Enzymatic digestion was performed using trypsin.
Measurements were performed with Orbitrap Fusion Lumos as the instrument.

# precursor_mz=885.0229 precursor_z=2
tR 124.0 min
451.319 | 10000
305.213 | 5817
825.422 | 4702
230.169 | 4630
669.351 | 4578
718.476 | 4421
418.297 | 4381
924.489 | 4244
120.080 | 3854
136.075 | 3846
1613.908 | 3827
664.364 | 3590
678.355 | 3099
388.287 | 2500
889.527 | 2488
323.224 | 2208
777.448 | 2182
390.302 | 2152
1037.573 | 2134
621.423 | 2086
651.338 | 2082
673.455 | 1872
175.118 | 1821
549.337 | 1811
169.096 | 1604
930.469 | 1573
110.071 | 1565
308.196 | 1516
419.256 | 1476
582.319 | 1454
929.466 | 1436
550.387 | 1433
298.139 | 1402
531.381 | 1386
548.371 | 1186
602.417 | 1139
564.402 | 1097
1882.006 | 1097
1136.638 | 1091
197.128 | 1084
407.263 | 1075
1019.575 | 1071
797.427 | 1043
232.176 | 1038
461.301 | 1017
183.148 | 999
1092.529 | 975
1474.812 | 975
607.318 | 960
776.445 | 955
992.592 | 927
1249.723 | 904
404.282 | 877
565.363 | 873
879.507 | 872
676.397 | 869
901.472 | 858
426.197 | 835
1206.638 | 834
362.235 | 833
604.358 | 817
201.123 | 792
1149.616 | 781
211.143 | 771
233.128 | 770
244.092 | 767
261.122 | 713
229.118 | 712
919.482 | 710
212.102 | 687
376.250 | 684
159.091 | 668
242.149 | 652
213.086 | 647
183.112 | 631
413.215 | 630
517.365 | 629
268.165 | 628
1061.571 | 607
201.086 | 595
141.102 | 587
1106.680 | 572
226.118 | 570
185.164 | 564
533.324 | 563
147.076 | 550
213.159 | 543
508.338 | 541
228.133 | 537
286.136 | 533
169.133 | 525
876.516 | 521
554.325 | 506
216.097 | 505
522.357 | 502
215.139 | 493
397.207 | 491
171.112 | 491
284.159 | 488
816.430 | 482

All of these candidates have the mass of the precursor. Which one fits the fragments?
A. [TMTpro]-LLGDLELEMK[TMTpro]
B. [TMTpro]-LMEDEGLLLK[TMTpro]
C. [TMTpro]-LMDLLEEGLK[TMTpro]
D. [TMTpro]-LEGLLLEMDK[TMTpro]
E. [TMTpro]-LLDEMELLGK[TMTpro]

(C)

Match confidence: 99%
Peak annotations:
* 451.319 = y1+
* 564.402 = y2+
* 621.423 = y3+
* 879.507 = y5+
* 992.592 = y6+
* 418.297 = b1+
* 549.337 = b2+
* 664.364 = b3+
* 777.448 = b4+
* 1019.575 = b6+
* 390.302 = a1+
* 305.213 = whole tag